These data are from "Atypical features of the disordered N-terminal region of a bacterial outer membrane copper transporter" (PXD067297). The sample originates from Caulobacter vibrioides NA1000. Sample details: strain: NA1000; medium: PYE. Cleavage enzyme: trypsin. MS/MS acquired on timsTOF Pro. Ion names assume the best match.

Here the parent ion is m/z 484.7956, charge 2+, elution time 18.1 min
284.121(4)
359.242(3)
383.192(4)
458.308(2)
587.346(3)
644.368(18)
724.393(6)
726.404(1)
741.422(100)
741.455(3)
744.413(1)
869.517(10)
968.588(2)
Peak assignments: internal PGE = 284.121; y3 = 359.242; internal PGEV = 383.192; y4 = 458.308; y5 = 587.346; y6 = 644.368; y7-NH3 = 724.393; y7 = 741.422; y8 = 869.517; precursor = 968.588
Putative peptide: VKPGEVIAR, 99%
Modified residues: none
Elemental formula: C43H77N13O12
Precursor mass error: -5.0 ppm
Explained intensity: 96%
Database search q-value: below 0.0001
Protein's organism: Caulobacter vibrioides
Neutral mass: 967.577 Da
Order not shown by the fragments: I7-R9